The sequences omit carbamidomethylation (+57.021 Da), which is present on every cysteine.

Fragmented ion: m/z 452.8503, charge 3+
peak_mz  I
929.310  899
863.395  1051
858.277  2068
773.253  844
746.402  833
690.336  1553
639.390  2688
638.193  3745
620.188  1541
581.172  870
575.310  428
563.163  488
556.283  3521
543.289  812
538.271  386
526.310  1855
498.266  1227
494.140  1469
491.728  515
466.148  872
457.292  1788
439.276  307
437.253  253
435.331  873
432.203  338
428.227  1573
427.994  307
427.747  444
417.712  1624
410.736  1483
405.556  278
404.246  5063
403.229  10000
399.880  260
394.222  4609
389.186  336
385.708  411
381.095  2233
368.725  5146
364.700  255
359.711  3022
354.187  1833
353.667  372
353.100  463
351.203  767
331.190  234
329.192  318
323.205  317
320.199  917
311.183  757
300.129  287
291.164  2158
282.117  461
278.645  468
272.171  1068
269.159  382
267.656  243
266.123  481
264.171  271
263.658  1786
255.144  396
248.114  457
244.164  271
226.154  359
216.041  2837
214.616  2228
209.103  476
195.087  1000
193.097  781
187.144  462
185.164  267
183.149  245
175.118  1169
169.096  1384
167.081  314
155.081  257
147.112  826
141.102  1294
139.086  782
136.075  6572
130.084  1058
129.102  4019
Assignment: (ac)-AY(ph)HSGYGAHGSK
Confidence in the match: almost certain, 99%
Mods: acetylation on the N-terminus and phosphorylation on Y2
Formula: C56H78N17O21P
Matched intensity: 37%
Cleavages seen: 8 of 11
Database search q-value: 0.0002
From protein: Protein YIF1A (YIF1A, O95070)
Species: Homo sapiens
Observed mass: 1355.529 Da
Residues whose order the peaks leave open: A1-H3, G10-S11
Identified fragments:
129.102 → y1-H2O
130.084 → y1-NH3
136.075 → immonium Y
147.112 → y1
214.616 → y4++
216.041 → immonium Y(ph)
266.123 → internal GAH
278.645 → y6++
282.117 → internal HSG
291.164 → y3
428.227 → y4
432.203 → y9++
466.148 → a3
491.728 → y10-H2O++
494.140 → b3
538.271 → y6-H2O
556.283 → y6
563.163 → b4-H2O
581.172 → b4
620.188 → b5-H2O
638.193 → b5
858.277 → b7
863.395 → y9
929.310 → b8

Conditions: The sample analysed here came from Homo sapiens. Recorded for this sample: material: cancer cell line. The digesting enzyme was trypsin. The experiment used Q Exactive Plus as its mass spectrometer.